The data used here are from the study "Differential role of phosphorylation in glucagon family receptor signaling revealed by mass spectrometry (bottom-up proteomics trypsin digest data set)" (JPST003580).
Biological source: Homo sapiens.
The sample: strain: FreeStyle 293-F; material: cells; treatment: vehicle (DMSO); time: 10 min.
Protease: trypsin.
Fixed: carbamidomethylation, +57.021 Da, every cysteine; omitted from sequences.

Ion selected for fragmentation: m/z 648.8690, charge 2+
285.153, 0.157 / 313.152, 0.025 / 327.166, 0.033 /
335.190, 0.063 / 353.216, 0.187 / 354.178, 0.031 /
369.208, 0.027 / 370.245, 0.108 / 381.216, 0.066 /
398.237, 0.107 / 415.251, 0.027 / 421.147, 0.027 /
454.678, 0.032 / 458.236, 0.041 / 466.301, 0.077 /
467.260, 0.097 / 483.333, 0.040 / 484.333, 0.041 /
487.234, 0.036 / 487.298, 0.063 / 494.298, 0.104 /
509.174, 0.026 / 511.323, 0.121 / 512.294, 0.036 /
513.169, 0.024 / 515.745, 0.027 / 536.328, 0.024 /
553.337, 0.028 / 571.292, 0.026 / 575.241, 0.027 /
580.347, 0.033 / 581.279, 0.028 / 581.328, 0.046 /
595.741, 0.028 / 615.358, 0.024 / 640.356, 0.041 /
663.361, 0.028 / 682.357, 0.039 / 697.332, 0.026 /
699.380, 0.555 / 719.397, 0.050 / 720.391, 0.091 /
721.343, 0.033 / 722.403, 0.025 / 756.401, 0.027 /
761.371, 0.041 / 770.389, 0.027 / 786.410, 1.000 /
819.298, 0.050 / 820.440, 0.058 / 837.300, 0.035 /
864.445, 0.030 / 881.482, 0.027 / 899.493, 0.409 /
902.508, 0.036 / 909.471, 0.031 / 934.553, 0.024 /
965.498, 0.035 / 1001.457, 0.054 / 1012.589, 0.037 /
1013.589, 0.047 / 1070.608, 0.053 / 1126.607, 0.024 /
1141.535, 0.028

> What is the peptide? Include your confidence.
LGNLLSPDNVVR
Confidence: 99%

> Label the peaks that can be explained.
b(3) = 285.153; a(4) = 370.245; b(4)-NH3 = 381.216; b(4) = 398.237; y(4) = 487.298; b(5)-NH3 = 494.298; b(5) = 511.323; b(6)-H2O = 580.347; b(6)-NH3 = 581.328; parent-NH3^2 = 640.356; y(6)-NH3 = 682.357; y(6) = 699.380; y(7) = 786.410; y(8)-H2O = 881.482; y(8) = 899.493; y(9) = 1012.589; y(10) = 1126.607

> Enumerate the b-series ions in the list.
b3, b4 and b5.

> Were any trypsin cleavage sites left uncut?
Zero.

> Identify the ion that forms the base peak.
You are looking at y(7) at m/z 786.410, which corresponds to the last 7 residues (SPDNVVR), charge 1+.